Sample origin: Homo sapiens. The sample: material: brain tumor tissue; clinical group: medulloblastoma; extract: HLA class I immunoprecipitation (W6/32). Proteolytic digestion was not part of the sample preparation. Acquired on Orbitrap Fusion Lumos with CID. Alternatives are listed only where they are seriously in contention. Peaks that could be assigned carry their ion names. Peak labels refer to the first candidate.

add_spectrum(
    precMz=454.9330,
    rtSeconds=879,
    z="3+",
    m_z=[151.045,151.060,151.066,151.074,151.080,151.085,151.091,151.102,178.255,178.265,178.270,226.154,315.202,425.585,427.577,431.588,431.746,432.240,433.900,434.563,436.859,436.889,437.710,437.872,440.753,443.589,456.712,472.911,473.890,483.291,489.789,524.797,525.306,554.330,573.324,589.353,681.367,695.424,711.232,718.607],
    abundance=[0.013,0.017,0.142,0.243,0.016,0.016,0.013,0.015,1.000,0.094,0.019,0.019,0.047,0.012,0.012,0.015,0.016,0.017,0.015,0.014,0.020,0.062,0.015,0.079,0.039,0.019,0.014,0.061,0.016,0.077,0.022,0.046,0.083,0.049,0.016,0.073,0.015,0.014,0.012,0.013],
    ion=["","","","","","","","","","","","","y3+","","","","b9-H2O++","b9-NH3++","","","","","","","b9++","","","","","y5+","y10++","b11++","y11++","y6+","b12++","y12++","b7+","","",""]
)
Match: GQKAPAQKAPAPKA (confidence 0.99)
Formula: C60H103N19O17 | Calculated mass: 1361.7779 Da | From protein: Large ribosomal subunit protein eL14 (RPL14, P50914) | Species: Homo sapiens | Precursor neutral mass: 1361.777 Da